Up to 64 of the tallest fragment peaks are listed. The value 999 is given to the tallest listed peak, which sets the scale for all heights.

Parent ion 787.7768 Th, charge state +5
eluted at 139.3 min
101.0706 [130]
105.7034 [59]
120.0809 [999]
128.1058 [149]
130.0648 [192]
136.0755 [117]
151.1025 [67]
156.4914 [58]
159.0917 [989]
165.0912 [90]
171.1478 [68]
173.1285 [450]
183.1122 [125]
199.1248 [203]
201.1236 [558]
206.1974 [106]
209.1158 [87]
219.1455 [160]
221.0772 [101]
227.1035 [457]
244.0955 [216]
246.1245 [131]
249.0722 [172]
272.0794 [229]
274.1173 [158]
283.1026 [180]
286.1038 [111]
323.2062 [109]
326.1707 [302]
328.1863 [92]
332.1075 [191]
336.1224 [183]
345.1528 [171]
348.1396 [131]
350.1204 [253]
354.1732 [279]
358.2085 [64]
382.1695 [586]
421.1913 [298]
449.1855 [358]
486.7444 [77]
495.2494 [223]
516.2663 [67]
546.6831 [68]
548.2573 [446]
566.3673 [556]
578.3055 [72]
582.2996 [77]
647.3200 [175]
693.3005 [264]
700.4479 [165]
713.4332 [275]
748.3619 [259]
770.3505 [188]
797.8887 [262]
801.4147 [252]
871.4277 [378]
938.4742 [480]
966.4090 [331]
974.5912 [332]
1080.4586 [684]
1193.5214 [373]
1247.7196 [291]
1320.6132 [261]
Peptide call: VTC[+45.9877]VVVDISKDDPEVQFSWFVDDVEVHTAQTQPR
Match probability: 90%
Alternative assignments: none in contention
Molecular formula: C173H264N44O57S2
Precursor mass error: -2.0 ppm
Observed mass: 3933.848 Da
Marked peaks:
101.0706 [130] immonium Q
105.7034 [59] unassigned
120.0809 [999] immonium F
128.1058 [149] unassigned
130.0648 [192] unassigned
136.0755 [117] unassigned
151.1025 [67] unassigned
156.4914 [58] unassigned
159.0917 [989] immonium W
165.0912 [90] unassigned
171.1478 [68] unassigned
173.1285 [450] a2
183.1122 [125] b2-H2O
199.1248 [203] unassigned
201.1236 [558] b2
206.1974 [106] unassigned
209.1158 [87] unassigned
219.1455 [160] unassigned
221.0772 [101] internal C[+45.9877]V-CO
227.1035 [457] internal PE
244.0955 [216] unassigned
246.1245 [131] internal SW-CO
249.0722 [172] internal C[+45.9877]V
272.0794 [229] unassigned
274.1173 [158] internal SW
283.1026 [180] unassigned
286.1038 [111] unassigned
323.2062 [109] unassigned
326.1707 [302] internal PEV
328.1863 [92] internal VDI
332.1075 [191] b3-H2O
336.1224 [183] unassigned
345.1528 [171] unassigned
348.1396 [131] internal C[+45.9877]VV
350.1204 [253] b3
354.1732 [279] unassigned
358.2085 [64] unassigned
382.1695 [586] unassigned
421.1913 [298] a4
449.1855 [358] b4
486.7444 [77] unassigned
495.2494 [223] unassigned
516.2663 [67] unassigned
546.6831 [68] unassigned
548.2573 [446] b5
566.3673 [556] unassigned
578.3055 [72] unassigned
582.2996 [77] unassigned
647.3200 [175] b6
693.3005 [264] unassigned
700.4479 [165] unassigned
713.4332 [275] unassigned
748.3619 [259] y13^2+
770.3505 [188] unassigned
797.8887 [262] y14^2+
801.4147 [252] y7
871.4277 [378] y15^2+
938.4742 [480] y8
966.4090 [331] unassigned
974.5912 [332] unassigned
1080.4586 [684] unassigned
1193.5214 [373] unassigned
1247.7196 [291] unassigned
1320.6132 [261] b12

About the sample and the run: Proteolysis: trypsin. Measurements were performed with LTQ Orbitrap Elite as the instrument.